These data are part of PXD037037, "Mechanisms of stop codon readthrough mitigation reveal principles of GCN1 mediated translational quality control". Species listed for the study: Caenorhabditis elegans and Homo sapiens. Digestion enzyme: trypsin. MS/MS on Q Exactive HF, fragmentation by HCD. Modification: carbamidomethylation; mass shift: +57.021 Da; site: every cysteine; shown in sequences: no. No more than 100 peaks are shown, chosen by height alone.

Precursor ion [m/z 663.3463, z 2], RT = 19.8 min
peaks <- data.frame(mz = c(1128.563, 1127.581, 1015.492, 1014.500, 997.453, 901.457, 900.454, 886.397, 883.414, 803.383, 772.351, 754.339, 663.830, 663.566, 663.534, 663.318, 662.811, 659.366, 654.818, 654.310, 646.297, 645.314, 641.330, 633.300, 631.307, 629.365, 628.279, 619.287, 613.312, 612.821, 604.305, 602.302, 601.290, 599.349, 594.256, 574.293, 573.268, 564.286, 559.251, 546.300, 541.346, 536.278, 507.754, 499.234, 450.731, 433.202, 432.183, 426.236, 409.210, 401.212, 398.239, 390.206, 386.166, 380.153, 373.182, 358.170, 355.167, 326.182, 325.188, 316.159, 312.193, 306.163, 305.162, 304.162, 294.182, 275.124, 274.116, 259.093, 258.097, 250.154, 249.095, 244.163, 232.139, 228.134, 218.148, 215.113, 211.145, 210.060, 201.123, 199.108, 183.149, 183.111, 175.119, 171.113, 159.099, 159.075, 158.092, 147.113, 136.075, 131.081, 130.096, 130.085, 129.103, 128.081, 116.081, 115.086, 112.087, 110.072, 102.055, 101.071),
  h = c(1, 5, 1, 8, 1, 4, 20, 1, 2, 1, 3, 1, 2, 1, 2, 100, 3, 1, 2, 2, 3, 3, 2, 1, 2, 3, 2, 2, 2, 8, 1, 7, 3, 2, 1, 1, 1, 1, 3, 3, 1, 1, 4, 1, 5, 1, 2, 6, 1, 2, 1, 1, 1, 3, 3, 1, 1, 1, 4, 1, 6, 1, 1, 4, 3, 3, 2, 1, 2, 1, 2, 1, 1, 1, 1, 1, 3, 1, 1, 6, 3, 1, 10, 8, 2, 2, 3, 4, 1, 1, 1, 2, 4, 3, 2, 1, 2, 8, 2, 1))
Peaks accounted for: [(147.113, "y1 +K"), (546.300, "y4 +RNE"), (900.454, "y7 +PQE"), (450.731, "y7^2"), (1014.500, "y8 +N"), (507.754, "y8^2"), (1127.581, "y9 +L"), (612.821, "y10^2 +P"), (199.108, "b2 +TP"), (312.193, "b3 +L"), (426.236, "b4 +N"), (129.103, "y1-H2O"), (130.085, "y1-NH3"), (499.234, "y8-NH3^2"), (604.305, "y10-NH3^2"), (294.182, "b3-H2O"), (409.210, "b4-NH3"), (171.113, "a2"), (398.239, "a4"), (325.188, "int PLN"), (101.071, "imm Q"), (102.055, "imm E"), (112.087, "imm R-NH3"), (901.457, "y7 iso1")]
Match: TPLNPQERNEK
Reliability: 99%
Chemical formula: C55H92N18O20 | Monoisotopic mass: 1324.6735 Da | Precursor mass error: +3.4 ppm | Matched intensity: 30% | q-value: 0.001 | Protein: MICOS complex subunit MIC60-2 (immt-2, Q9XXN2) | Species: Caenorhabditis elegans | Order taken from the database: P5-E7, R8-E10